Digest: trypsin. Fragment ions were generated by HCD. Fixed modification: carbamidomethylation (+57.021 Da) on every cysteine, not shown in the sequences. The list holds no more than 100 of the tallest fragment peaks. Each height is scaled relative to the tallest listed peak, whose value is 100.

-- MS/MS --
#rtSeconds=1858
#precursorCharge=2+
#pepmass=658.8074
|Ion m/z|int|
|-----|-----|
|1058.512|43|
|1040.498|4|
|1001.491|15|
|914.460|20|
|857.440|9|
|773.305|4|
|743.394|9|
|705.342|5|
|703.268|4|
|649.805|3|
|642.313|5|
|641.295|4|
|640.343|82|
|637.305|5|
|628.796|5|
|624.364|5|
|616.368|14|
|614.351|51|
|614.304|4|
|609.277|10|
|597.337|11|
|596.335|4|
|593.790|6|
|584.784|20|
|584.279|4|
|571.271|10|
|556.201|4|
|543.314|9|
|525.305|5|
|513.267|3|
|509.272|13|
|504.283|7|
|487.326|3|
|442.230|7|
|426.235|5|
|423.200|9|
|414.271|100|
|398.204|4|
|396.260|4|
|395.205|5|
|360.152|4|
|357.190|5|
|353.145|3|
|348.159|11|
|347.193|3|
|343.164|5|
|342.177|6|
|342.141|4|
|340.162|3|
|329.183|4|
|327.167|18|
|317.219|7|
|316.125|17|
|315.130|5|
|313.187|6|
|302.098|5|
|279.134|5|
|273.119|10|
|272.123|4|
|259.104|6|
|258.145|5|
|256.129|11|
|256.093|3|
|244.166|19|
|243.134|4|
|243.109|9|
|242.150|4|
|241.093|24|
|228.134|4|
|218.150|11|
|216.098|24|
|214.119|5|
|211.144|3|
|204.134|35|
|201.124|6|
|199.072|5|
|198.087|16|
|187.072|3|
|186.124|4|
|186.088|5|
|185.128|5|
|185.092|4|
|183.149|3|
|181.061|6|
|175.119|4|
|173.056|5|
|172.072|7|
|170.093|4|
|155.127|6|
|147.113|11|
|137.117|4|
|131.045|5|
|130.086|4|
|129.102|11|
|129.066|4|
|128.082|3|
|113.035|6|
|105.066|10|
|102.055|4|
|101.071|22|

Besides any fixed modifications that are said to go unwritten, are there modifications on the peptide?
Yes, this peptide has carbamylation on the N-terminus.

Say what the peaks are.
imm. Q	101.071
imm. E	102.055
y(1)-H2O	129.102
y(1)-NH3	130.086
b(1)	131.045
y(1)	147.113
int GN	172.072
int PL-CO	183.149
int QG	186.088
y(2)-H2O	186.124
y(2)	204.134
int PL	211.144
b(2)-H2O	241.093
b(2)	259.104
int QGS	273.119
int NEA	315.130
b(3)	316.125
y(3)	317.219
y(4)-H2O	396.260
y(4)	414.271
y(5)-H2O	525.305
y(5)	543.314
y(12)-H2O²⁺	584.784
y(12)²⁺	593.790
y(6)-H2O	596.335
y(6)	614.351
prec-H2O²⁺	649.805
b(7)	703.268
y(7)	743.394
y(8)	857.440
y(9)	914.460
y(10)	1001.491
y(11)-H2O	1040.498
y(11)	1058.512

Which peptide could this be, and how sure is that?
[Carbamyl]-SQGSGNEAEPLGK
Estimated probability: 0.99
Runners-up: nothing close

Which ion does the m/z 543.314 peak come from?
At m/z 543.314 the ion is y(5), which denotes the last 5 residues (EPLGK), charge 1+.

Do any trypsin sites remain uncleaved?
The peptide contains none.

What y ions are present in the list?
y1, y2, y3, y4, y5, y6, y7, y8, y9, y10, y11 and y12.

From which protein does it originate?
SPATS2-like protein (SPATS2L, Q9NUQ6), residues 452 to 464.